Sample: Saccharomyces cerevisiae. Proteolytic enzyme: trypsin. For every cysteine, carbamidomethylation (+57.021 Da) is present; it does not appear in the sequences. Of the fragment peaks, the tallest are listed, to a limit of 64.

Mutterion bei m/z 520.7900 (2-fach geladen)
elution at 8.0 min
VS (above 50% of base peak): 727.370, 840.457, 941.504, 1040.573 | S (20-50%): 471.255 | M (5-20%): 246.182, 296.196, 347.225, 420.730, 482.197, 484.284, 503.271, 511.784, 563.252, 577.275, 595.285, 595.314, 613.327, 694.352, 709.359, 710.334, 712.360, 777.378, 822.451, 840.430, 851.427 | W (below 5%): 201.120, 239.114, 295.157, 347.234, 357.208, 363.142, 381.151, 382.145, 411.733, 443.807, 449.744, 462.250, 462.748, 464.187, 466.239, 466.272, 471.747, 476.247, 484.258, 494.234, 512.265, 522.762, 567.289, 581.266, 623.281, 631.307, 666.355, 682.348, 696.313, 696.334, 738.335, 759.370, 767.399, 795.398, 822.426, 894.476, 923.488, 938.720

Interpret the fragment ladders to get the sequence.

Precursor record: m/z 520.7900 | charge 2+ | neutral mass 1039.565 Da.

y-ion series, C-terminus onward, starting at 19.018 (water plus a proton):
y2 246.182: +227.164 = a mass that would fit K + V
y3 347.225: +101.043 = T
y4 484.284: +137.059 = H
y5 613.327: +129.043 = E
y6 727.370: +114.043 = N
y7 840.457: +113.087 = L/I
y8 941.504: +101.047 = T
Going from the last y ion to the whole peptide (MH+): 99.07 = V

b ladder (N-terminus first), start = proton (1.007):
b2 201.120: +200.113 = a mass that would fit L/I + S, or T + V
b(n) 694.352: +493.232 = a stretch that the mass alone does not identify
b(n) 795.398: +101.046 = T
b(n) 894.476: +99.078 = V
From: last b ion; to: whole peptide (MH+ - H2O); difference: 128.09 = K

The matched sequence, VTINEHTVK, has a theoretical mass of 1039.566 Da. Note that the steps do not separate L from I.

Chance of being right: 0.99
Fragment ions:
b2 201.12
internal HT 239.11
y2 246.18
b3-H2O 296.20
y3 347.23
internal NEH-H2O 363.14
internal NEH 381.15
y7-H2O 2+ 411.73
y7 2+ 420.73
y8-H2O 2+ 462.25
y8-NH3 2+ 462.75
y4-H2O 466.27
y8 2+ 471.26
internal NEHT 482.20
y4 484.28
internal INEH 494.23
parent-H2O 2+ 511.78
y5-H2O 595.31
y5 613.33
a6 666.36
b6 694.35
y6-H2O 709.36
y6-NH3 710.33
y6 727.37
a7 767.40
b7-H2O 777.38
b7 795.40
y7-H2O 822.45
y7 840.46
b8 894.48
y8-H2O 923.49
y8 941.50
parent 1040.57